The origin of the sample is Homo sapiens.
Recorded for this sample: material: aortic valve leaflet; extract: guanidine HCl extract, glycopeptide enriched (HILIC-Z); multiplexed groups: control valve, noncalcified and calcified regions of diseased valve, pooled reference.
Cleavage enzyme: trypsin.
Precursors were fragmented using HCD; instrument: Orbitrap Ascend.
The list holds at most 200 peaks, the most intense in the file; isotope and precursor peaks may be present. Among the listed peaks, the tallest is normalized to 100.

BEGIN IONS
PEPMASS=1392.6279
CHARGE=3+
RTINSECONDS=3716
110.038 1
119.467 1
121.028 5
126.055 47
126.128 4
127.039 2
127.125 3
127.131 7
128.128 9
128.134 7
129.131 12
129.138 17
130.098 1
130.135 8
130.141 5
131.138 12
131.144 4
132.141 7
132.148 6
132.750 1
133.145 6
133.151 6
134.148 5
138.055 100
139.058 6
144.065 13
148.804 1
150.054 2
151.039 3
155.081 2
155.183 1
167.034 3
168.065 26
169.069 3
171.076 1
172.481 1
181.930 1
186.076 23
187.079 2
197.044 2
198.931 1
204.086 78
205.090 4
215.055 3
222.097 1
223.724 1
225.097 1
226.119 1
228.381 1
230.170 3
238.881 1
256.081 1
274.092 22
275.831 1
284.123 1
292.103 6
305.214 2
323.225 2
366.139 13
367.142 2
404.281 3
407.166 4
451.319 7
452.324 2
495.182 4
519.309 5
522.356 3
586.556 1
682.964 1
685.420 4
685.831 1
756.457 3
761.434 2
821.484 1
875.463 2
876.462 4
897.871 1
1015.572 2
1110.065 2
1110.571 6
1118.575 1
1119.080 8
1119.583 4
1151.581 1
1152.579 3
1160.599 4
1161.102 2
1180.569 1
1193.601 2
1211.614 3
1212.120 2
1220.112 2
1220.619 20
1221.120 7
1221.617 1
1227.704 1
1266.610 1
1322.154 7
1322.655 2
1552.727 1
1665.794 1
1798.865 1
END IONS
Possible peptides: {"[TMTpro]-VDLEDFENNTAYAK[TMTpro] plus an N-glycan near 1939 Da; its composition is open": "90%"}
Observed mass: 4174.862 Da
Fragment annotation: y1 (451.319), y2 (522.356), y3 (685.420), y4 (756.457), b1 (404.281), b2 (519.309), b4 (761.434), b5 (876.462), b7 (1152.579), b8 (1266.610), ox HexNAc fragment (138.055), ox HexNAc fragment (144.065), ox HexNAc-2H2O (168.065), ox HexNAc-H2O (186.076), ox HexNAc (204.086), ox NeuAc-H2O (274.092), ox NeuAc (292.103), ox HexHexNAc (366.139), Y0^2+ (1119.080), Y1^2+ (1220.619), Y2^2+ (1322.154), tag ion (305.214), reporter ion (126.128), reporter ion (127.125), reporter ion (127.131), reporter ion (128.128), reporter ion (128.134), reporter ion (129.131), reporter ion (129.138), reporter ion (130.135), reporter ion (130.141), reporter ion (131.138), reporter ion (131.144), reporter ion (132.141), reporter ion (132.148), reporter ion (133.145), reporter ion (133.151), reporter ion (134.148), ox HexNAc fragment 13C (139.058), ox HexNAc-2H2O 13C (169.069), ox HexNAc-H2O 13C (187.079), ox HexNAc 13C (205.090), ox HexHexNAc 13C (367.142), y1 13C (452.324), Y0^2+ 13C (1119.583), Y1^2+ 13C (1221.120), Y1^2+ 13C2 (1221.617), Y2^2+ 13C (1322.655)